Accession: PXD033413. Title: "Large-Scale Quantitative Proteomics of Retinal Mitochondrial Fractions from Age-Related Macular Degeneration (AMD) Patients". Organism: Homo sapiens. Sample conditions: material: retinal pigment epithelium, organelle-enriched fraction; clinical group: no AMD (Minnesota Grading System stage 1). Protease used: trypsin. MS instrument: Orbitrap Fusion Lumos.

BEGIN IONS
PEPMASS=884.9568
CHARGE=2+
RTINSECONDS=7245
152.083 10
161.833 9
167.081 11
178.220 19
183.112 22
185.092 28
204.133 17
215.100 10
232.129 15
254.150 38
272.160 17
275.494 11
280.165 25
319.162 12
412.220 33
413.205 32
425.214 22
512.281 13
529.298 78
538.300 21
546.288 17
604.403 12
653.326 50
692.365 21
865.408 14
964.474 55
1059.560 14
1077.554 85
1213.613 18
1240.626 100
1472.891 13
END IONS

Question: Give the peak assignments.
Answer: 232.129 y2, 529.298 y5, 692.365 y6, 425.214 b4, 538.300 b5, 653.326 b6, 865.408 b8, 964.474 b9, 1077.554 b10, 1240.626 b11, 215.100 y2-NH3, 1213.613 y11-H2O, 183.112 b2-H2O, 1059.560 b10-H2O, 167.081 int PS-H2O, 185.092 int PS, 412.220 int PSLN

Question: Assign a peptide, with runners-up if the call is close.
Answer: SLSHIDPDVLYPSLNV
Est. probability: 99%

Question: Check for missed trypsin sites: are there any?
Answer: None were missed.